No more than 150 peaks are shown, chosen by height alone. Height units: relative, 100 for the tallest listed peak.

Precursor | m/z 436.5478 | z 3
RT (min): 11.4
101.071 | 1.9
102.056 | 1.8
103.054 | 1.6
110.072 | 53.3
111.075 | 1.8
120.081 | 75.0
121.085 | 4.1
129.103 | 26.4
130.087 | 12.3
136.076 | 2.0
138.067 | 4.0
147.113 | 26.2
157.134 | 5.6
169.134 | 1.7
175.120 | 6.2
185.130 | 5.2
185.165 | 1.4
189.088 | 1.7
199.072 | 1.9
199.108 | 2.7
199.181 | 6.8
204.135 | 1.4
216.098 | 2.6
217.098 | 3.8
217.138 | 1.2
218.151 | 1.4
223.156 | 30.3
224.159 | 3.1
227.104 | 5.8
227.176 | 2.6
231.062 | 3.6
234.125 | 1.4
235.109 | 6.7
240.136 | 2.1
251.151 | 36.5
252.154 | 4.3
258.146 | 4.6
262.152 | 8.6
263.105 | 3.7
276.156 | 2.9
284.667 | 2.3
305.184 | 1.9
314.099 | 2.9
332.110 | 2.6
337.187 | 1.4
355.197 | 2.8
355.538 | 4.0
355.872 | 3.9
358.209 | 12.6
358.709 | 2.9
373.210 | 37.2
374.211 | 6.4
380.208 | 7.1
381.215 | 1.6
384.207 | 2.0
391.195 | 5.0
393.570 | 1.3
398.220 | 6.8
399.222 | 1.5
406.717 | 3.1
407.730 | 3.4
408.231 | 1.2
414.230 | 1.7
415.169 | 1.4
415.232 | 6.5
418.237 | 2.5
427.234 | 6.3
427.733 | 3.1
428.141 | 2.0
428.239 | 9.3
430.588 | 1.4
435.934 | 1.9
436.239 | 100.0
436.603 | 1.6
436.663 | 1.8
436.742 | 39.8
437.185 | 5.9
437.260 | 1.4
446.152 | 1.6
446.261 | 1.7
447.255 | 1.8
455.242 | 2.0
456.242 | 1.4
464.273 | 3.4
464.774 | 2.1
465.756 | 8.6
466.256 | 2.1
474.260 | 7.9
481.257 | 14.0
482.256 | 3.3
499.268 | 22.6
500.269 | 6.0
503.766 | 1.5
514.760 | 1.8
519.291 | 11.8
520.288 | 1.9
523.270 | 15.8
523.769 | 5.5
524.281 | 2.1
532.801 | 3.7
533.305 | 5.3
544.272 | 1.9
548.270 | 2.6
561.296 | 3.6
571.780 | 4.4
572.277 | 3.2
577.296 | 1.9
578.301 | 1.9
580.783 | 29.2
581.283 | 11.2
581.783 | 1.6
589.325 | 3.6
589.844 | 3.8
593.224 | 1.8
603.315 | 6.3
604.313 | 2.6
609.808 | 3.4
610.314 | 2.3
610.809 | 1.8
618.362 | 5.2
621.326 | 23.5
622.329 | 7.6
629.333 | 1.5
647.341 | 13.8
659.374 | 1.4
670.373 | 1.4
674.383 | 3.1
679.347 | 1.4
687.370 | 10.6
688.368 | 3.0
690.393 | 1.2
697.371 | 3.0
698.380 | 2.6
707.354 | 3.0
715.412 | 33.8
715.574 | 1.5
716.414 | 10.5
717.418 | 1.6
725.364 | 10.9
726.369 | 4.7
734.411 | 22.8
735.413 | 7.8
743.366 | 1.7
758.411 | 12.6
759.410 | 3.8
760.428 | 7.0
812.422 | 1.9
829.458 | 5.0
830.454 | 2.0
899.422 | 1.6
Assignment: FDDTNPVKESR
Match probability: 0.99
Mods: none | Calculated monoisotopic mass: 1306.6153 Da | Mass error: +4.8 ppm | Bond coverage: 10 of 10 | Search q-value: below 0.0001 | Source protein: Glutamine--tRNA ligase (glnS, Q727A5) | Residues: 77-87 | Species: Nitratidesulfovibrio vulgaris | Order taken from the database: none
Peak annotations: 120.081 immonium F, 715.412 y6+, 580.783 y10++, 523.270 y9++, 358.209 y6++, 519.291 y4+, 581.283 y10++ M+1, 716.414 y6+ M+1, 262.152 y2+, 465.756 y8++, 235.109 a2+, 415.232 y7++, 175.120 y1+, 523.769 y9++ M+1, 618.362 y5+, 829.458 y7+, 391.195 y3+, 571.780 y10-H2O++, 121.085 immonium F M+1, 263.105 b2+, 572.277 y10-H2O++ M+1, 406.717 y7-NH3++, 314.099 int(DDT-H2O), 358.709 y6++ M+1, 332.110 int(DDT), 466.256 y8++ M+1, 830.454 y7+ M+1, 102.056 immonium E, 593.224 b5+, 514.760 y9-NH3++, 581.783 y10++ M+2, 446.152 int(DDTN), 899.422 b8-H2O+, 717.418 y6+ M+2
Probably co-isolated: HLFTPEK [z=2] - 147.113 y1+, 251.151 b2+, 276.156 y2+, 373.210 y3+, 398.220 b3+, 474.260 y4+, 499.268 b4+, 621.326 y5+, 725.364 b6+, 734.411 y6+

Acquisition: The study's record names Nitratidesulfovibrio vulgaris str. Hildenborough and Methanococcus maripaludis S2. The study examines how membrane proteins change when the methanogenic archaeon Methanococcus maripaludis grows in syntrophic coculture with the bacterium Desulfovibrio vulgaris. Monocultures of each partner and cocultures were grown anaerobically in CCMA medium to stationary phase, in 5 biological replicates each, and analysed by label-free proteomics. Sample conditions: material: whole cells; medium: CCMA medium, anaerobic, 37 °C; time: stationary phase. Protease used: trypsin. Recorded with HCD fragmentation (instrument: Orbitrap Exploris 480).